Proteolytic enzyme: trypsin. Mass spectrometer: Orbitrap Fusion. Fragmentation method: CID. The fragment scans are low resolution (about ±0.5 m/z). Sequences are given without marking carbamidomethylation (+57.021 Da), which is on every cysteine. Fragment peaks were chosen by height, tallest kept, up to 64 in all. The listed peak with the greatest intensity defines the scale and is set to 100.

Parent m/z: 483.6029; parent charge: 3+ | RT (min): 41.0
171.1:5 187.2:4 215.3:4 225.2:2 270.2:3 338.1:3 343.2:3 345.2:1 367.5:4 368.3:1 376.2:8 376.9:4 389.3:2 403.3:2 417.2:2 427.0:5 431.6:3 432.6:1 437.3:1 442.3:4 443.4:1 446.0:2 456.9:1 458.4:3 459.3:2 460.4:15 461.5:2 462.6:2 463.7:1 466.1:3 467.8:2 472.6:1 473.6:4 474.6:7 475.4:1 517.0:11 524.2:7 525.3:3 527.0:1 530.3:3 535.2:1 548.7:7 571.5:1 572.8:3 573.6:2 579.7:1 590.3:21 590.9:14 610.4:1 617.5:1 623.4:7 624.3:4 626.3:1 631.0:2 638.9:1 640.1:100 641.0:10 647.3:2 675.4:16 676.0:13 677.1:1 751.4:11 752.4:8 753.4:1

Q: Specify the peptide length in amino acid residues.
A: Its length is 13 residues.

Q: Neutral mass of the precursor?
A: 1447.787 Da. Working: subtract the proton mass 1.00728 from the m/z, then multiply by 3.

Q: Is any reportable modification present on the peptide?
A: Modifications to report: none.

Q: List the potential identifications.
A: VAVFLGSKDEVER
Match confidence: 99%

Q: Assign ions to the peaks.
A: 460.4 y8^2; 517.0 y9^2; 590.3 y10^2; 640.1 y11^2; 675.4 y12^2; 171.1 b2; 270.2 b3; 530.3 b5

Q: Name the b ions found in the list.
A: b2, b3 and b5.

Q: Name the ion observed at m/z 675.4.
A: At m/z 675.4 the ion is y12^2, which denotes the last 12 residues (AVFLGSKDEVER), charge 2+.